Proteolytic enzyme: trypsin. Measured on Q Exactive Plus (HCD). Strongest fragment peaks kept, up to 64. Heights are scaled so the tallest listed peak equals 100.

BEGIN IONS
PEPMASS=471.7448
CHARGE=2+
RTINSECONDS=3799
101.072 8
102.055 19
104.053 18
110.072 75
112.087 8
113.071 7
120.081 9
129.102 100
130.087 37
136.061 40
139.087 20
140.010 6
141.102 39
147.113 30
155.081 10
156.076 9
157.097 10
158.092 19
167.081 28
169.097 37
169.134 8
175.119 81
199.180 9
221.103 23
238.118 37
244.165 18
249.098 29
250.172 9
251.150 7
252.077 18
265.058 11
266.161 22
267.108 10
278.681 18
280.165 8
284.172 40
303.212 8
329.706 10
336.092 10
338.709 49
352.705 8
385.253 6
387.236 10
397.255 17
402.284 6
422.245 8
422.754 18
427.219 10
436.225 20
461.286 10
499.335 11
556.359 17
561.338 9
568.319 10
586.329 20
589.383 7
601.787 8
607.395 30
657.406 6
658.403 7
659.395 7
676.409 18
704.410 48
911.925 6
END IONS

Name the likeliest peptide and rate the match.
APS[Phospho]PLLHK
Confidence: 0.99

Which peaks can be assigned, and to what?
  129.102 y1-H2O
  110.072 imm H
  338.709 y6-H3PO4++
  284.172 y2
  141.102 a2
  238.118 b3-H3PO4
  130.087 y1-NH3
  169.097 b2
  607.395 y5
  147.113 y1
  266.161 y2-H2O
  436.225 y7++
  422.754 precursor-H3PO4++
  676.409 y6-H3PO4
  397.255 y3
  336.092 b3
  387.236 y7-H3PO4++
  461.286 PLLH internal
  427.219 y7-H2O++
  561.338 b6-H3PO4